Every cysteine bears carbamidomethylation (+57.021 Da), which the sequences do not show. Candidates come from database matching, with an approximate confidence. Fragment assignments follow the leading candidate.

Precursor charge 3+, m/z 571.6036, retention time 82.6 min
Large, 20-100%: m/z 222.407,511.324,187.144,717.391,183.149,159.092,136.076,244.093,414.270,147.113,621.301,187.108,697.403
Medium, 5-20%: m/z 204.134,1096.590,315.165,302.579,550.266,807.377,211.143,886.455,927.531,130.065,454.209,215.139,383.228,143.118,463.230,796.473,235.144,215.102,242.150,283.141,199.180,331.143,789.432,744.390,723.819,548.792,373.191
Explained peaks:
159.09 immonium W
136.08 immonium Y
244.09 b3
147.11 y1
621.30 y6
315.17 y3-17
550.27 y5
807.38 y7
463.23 y4
Likeliest peptide: GADVVYSDVWASMGQK, 85% or none of these, 15%
Chemical formula: C75H113N19O25S
Cleavages seen: 6 of 15
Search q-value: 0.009
Organism: Cajanus cajan
Observed mass: 1711.789 Da
Order not fixed by the main ion series: G1-D3, V4-V9, M13-Q15

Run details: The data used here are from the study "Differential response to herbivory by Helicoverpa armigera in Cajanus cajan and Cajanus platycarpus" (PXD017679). Organism(s): Cajanus cajan. Recorded for this sample: material: leaf. Proteins were subjected to digestion with trypsin. MS/MS acquired on Q Exactive HF.